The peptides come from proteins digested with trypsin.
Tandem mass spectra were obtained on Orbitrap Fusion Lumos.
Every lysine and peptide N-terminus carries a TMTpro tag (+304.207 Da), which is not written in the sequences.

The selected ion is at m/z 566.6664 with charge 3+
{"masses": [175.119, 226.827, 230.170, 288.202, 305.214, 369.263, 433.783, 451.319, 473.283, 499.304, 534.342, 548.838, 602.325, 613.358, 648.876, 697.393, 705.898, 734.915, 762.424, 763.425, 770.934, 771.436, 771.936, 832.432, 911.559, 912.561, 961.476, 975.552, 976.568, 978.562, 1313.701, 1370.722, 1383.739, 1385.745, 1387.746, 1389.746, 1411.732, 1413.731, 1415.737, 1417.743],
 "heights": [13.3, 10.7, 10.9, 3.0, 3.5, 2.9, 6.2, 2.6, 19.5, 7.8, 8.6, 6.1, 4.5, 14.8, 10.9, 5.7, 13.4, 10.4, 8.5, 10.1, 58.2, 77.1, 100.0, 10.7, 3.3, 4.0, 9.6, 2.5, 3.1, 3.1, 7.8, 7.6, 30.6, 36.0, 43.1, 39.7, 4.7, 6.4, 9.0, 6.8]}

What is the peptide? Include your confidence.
{"KEMVEANLR": "near certain"}

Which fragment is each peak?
[(473.283, "y4"), (613.358, "b5^2"), (705.898, "b7^2"), (175.119, "y1"), (648.876, "b6^2"), (832.432, "y7"), (961.476, "y8"), (499.304, "b3^2"), (433.783, "b2^2"), (548.838, "b4^2"), (602.325, "y5"), (305.214, "whole tag"), (288.202, "y2"), (369.263, "b1^2")]

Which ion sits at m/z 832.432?
Ion y7 is the peak at m/z 832.432: the last 7 residues (MVEANLR), charge 1+.

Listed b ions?
b1, b2, b3, b4, b5, b6 and b7.

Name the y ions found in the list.
y1, y2, y4, y5, y7 and y8.